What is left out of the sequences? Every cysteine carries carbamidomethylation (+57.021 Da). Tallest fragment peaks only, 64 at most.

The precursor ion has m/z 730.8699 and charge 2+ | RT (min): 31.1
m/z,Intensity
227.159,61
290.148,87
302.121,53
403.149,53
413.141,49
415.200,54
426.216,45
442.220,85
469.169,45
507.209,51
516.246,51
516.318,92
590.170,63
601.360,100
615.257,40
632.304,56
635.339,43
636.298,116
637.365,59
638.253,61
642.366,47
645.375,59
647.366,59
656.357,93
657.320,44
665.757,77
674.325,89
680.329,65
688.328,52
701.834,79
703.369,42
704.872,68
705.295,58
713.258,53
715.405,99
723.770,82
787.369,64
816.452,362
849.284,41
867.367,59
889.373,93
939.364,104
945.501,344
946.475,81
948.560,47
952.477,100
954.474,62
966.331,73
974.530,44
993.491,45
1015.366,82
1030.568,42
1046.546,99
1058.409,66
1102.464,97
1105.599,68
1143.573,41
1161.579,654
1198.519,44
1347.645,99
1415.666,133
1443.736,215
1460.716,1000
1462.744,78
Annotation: 290.148 y2 | 516.318 y4 | 715.405 y6 | 816.452 y7 | 945.501 y8 | 1046.546 y9 | 1161.579 y10 | 1347.645 y11 | 674.325 y11^2 | 415.200 b3 | 516.246 b4 | 1143.573 y10-18
Call: IWDTETAQLLDR
Conf.: confident
Lower-ranked matches: none in contention
Chemical formula: C64H101N17O22
Explained intensity: 32%
Backbone bonds with an ion: 8 of 11

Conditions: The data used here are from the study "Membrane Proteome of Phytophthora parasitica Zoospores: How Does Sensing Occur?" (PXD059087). The specimen is from Phytophthora nicotianae. Experimental condition: material: zoospore cell body membrane fraction; time: zoospore stage; medium: V8 liquid medium, then 2% water agar for 7 days, zoospores released in water; extract: membrane-enriched (Mem-PER), SDS-PAGE gel band in-gel tryptic digest. Proteolysis was carried out with trypsin. The mass spectrometer used for acquisition was timsTOF Pro.